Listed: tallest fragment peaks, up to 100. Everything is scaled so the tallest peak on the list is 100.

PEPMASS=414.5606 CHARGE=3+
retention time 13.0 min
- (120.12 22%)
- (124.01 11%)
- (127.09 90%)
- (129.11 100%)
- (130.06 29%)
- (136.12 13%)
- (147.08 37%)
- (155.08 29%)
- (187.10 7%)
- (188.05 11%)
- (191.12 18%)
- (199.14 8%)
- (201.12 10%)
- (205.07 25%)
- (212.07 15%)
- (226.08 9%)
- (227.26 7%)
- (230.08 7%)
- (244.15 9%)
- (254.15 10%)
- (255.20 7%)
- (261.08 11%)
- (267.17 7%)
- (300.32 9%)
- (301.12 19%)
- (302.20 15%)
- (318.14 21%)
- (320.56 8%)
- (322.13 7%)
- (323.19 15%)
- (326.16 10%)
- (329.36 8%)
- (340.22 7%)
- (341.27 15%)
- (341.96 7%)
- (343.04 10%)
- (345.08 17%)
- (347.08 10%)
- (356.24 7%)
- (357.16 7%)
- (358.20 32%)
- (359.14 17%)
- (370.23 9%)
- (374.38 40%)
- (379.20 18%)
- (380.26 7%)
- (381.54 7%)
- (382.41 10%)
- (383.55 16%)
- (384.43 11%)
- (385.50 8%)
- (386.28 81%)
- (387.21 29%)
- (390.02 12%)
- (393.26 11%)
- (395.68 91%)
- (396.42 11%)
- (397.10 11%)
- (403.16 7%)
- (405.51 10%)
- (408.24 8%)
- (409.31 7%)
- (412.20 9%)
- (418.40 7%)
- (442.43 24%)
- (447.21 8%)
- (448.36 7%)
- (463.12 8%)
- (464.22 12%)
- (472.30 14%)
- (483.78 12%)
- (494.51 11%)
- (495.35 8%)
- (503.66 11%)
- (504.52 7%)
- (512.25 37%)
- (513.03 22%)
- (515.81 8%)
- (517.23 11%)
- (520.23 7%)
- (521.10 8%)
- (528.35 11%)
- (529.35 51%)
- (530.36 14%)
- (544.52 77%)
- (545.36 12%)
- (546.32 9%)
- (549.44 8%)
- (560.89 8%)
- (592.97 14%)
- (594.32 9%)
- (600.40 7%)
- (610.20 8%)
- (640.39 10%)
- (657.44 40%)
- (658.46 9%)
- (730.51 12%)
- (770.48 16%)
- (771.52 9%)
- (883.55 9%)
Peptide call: GPGM(ox)ILKGNPNK, 99%
PTMs: oxidation on M4; Elemental formula: C53H92N16O16S; Theoretical neutral mass: 1240.6598 Da; Error: +0.1 ppm; Matched intensity: 44%; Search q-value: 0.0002; Source protein: Transcription activator effector binding (Ccel_3263, B8I0Z6); Organism: Ruminiclostridium cellulolyticum; Precursor neutral mass: 1240.660 Da
Ion assignments: 129.11 y1-H2O, 395.68 y11(3+), 127.09 a2, 544.52 y10(2+), 529.35 y5, 657.44 y6, 512.25 y5-NH3, 147.08 y1, 358.20 y3, 155.08 b2, 442.43 y8(2+), 770.48 y7 or b8, 212.07 b3, 592.97 y11(2+), 530.36 y5 iso1, 472.30 y4, 261.08 y2, 883.55 y8, 244.15 y2-NH3, 658.46 y6 iso1, 329.36 y6(2+), 515.81 y9(2+), 340.22 y3-H2O

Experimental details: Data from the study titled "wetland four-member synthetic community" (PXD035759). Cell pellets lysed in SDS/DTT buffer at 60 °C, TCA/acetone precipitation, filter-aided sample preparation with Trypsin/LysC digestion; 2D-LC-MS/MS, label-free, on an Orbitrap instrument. Conditions of this sample: organism: Ruminiclostridium cellulolyticum + Desulfovibrio vulgaris + Methanospirillum hungatei + Methanosaeta concilii; strain: H10 + Hildenborough + JF-1 + GP6; material: cells (quad-culture cell pellet); medium: modified VM medium with 10 g/L cellulose. enzyme=trypsin. Spectra were acquired by HCD fragmentation; the instrument was LTQ Orbitrap Elite. Expect fragment mass errors of up to 0.5 m/z.